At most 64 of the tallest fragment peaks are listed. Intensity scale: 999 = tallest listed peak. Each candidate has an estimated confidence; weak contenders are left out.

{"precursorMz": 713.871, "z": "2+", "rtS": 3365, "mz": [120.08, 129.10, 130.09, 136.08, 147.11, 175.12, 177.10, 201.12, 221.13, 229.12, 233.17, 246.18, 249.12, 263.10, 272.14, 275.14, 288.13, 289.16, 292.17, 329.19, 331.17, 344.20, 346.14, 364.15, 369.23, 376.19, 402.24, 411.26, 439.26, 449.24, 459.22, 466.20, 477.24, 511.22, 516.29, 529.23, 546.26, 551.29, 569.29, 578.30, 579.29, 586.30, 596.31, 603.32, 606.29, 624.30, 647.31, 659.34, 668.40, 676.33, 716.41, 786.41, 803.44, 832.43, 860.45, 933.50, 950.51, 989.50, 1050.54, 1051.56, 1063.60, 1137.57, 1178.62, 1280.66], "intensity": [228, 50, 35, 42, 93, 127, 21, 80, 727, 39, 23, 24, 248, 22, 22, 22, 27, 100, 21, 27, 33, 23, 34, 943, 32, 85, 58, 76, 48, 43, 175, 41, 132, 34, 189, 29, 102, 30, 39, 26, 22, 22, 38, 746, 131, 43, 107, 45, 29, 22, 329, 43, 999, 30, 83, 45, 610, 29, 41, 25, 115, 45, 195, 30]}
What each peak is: 803.44 [y7], 364.15 [b3], 603.32 [y5], 221.13 [a2], 950.51 [y8], 716.41 [y6], 249.12 [b2], 120.08 [imm(F)], 1178.62 [y10], 516.29 [y4], 459.22 [b4-H2O], 477.24 [b4], 606.29 [b5-H2O], 175.12 [y1], 1063.60 [y9], 289.16 [y2], 376.19 [internal FDL], 201.12 [internal SI], 402.24 [y3], 449.24 [a4], 624.30 [b5], 786.41 [y7-NH3], 229.12 [internal DL], 596.31 [a5], 346.14 [b3-H2O], 272.14 [y2-NH3], 263.10 [internal FD]
Call: TFDLFSISNINR
ID confidence: near certain, 99%
Modifications: none
Formula: C64H99N17O20
Calculated mass: 1425.7252 Da
Intensity explained: 82%
Protein match: Thrombospondin-2 (THBS2, P35442)
Location: 26-37
Organism: Homo sapiens

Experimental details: This sample is of Homo sapiens origin. Method used for fragmentation: HCD.